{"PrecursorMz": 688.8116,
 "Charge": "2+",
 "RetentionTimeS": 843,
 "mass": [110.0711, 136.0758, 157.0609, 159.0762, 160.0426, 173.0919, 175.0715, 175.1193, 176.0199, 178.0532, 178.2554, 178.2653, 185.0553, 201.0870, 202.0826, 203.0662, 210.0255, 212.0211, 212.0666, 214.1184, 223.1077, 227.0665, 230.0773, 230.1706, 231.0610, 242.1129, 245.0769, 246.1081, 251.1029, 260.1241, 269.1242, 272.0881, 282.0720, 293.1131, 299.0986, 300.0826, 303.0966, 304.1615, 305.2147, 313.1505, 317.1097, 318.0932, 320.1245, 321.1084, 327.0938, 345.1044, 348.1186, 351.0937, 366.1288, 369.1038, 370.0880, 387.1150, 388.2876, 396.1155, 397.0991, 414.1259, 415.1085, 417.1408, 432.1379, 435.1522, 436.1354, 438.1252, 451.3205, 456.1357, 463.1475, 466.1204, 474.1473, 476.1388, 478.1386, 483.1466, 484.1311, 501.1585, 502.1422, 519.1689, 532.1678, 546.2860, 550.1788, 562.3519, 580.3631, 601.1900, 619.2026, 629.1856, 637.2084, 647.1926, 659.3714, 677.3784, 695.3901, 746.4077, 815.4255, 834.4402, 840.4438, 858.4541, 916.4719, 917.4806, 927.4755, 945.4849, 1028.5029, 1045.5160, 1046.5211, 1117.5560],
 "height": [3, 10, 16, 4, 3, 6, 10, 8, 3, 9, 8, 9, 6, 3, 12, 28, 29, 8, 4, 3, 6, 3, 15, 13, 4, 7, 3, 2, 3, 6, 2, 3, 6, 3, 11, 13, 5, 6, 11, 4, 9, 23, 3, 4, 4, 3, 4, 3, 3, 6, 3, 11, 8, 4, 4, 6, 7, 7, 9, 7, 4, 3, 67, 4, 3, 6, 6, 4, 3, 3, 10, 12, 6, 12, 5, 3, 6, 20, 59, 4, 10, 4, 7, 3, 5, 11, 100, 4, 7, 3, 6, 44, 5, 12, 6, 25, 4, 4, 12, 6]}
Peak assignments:
451.32,y1 +K[TMTpro]
580.36,y2 +E
695.39,y3 +D
858.45,y4 +Y
945.48,y5 +S
203.07,b2 +SD
318.09,b3 +D
432.14,b4 +N
519.17,b5 +S
562.35,y2-H2O
677.38,y3-H2O
840.44,y4-H2O
927.48,y5-H2O
185.06,b2-H2O
300.08,b3-H2O
414.13,b4-H2O
415.11,b4-NH3
501.16,b5-H2O
502.14,b5-NH3
175.07,a2
202.08,NS internal
223.11,SY-CO internal
227.07,DE-H2O internal
230.08,DN internal
231.06,DD internal
245.08,DE internal
251.10,SY internal
299.10,DNS-H2O internal
317.11,DNS internal
345.10,DDN internal
348.12,SYD-H2O internal
366.13,SYD internal
136.08,immonium Y
305.21,intact tag
Best match: SDDNSYDEK[TMTpro]
Reliability: confident, 99%
PTMs: a TMTpro tag on K9
Error: +1.6 ppm
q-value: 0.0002
From protein: Serine--tRNA ligase, cytoplasmic (Sars1, P26638)
Observed mass: 1375.609 Da
Order taken from the database: S1-D2

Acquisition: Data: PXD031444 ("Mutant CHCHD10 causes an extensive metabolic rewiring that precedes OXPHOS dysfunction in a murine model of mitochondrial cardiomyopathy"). The sample comes from Mus musculus. Sample details: material: heart. Digested with trypsin. Mass spectrometer Orbitrap Fusion Lumos, fragmentation HCD.